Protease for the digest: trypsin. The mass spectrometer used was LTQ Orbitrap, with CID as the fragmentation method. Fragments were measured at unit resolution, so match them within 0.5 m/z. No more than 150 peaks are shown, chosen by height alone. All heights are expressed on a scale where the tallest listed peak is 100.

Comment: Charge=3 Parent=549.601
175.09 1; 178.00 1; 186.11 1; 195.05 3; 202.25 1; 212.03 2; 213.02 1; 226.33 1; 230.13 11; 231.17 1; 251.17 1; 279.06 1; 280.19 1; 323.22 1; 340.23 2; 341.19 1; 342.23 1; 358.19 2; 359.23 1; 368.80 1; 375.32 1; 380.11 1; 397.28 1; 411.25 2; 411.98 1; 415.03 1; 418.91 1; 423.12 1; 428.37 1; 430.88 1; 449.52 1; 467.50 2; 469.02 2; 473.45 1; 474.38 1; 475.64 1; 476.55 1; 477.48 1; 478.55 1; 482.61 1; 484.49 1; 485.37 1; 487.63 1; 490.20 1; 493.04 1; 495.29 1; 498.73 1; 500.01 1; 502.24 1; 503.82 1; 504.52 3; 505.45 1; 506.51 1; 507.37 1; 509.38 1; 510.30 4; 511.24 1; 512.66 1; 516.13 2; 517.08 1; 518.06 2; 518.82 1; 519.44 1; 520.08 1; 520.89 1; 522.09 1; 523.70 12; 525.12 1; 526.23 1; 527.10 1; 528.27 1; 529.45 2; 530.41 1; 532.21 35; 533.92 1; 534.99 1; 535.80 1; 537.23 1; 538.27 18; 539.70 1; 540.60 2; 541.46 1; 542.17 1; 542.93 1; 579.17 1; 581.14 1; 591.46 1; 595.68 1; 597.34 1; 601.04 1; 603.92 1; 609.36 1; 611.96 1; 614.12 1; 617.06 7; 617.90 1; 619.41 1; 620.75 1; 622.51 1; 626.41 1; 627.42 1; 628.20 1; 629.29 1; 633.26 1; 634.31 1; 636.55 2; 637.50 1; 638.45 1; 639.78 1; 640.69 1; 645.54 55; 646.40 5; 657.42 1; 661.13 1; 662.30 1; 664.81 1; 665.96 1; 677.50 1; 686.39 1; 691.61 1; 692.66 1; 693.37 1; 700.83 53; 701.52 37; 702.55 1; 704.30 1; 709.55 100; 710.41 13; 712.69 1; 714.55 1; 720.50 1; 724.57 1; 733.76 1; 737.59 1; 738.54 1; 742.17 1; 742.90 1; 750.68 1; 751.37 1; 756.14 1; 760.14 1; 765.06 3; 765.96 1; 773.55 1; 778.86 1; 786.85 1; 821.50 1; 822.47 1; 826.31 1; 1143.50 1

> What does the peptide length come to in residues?
Number of residues: 14.

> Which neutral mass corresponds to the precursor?
1645.781 Da = 3 × (m/z − 1.00728).

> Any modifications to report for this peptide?
No, nothing to report.

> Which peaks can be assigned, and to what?
504.52: y8 2+, 617.06: y10 2+ +PQ, 645.54: y11 2+ +G, 709.55: y12 2+ +Q, 230.13: b2 +TQ, 700.83: y12-NH3 2+ or y12-H2O 2+

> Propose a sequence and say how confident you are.
TQQGPQADRNQFEK, confident, 99%